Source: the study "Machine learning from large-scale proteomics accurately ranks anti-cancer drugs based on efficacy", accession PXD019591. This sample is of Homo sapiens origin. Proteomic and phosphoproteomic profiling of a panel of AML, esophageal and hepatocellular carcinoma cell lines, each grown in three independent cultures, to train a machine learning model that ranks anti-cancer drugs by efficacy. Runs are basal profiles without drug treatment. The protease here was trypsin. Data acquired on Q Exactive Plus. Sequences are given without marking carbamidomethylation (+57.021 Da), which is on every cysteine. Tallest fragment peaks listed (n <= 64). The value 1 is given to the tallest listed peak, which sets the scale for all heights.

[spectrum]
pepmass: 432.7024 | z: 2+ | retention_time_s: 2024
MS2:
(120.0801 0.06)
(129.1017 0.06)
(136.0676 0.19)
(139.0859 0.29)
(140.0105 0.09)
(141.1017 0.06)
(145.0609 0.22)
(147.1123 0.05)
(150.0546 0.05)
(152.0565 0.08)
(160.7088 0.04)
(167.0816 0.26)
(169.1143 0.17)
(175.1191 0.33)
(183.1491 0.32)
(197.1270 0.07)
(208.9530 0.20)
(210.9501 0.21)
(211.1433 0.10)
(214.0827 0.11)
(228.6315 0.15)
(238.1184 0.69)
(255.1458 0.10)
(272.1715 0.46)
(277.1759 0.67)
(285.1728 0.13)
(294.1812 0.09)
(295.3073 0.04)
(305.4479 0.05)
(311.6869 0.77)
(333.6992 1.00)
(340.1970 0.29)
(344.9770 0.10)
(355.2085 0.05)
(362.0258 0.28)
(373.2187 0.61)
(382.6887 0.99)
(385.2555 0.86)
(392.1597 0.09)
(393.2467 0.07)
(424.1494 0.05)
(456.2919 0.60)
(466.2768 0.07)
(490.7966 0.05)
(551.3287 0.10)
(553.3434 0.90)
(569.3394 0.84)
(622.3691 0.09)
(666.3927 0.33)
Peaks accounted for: y1 = 175.12, y2 = 272.17, y3 = 385.26, y4 = 456.29, y5 = 553.34, y5^2 = 277.18, b2 = 145.06, y2-17 = 255.15, y6-98 = 622.37, y6-98^2 = 311.69, y7-98^2 = 340.20, b3-98 = 214.08, internal LP-28 = 183.15, internal LP = 211.14
Top hit: SGS[+79.9663]PALPR
Confidence: confident, 99%
Theoretical neutral mass: 863.3902 Da
Share of listed intensity explained: 43%
Bond coverage: 6 of 7
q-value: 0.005